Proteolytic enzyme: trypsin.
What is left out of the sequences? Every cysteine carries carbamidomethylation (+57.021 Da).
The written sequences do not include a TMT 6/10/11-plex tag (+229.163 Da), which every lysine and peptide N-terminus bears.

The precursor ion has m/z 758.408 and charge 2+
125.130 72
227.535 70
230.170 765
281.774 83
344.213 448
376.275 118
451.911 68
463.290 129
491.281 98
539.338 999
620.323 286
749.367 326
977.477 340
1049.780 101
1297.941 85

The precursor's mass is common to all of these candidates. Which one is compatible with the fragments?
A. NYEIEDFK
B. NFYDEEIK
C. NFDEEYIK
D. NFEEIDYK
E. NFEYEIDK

Choice D (NFEEIDYK). Totals of matched b and y ions: 2 for A, 3 for B, 3 for C, 7 for D and 4 for E.

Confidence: confident, 99%
Peak identities: [(230.170, "tag ion"), (344.213, "b(1)"), (376.275, "y(1)"), (463.290, "a(2)"), (491.281, "b(2)"), (539.338, "y(2)"), (620.323, "b(3)"), (749.367, "b(4)"), (977.477, "b(6)")]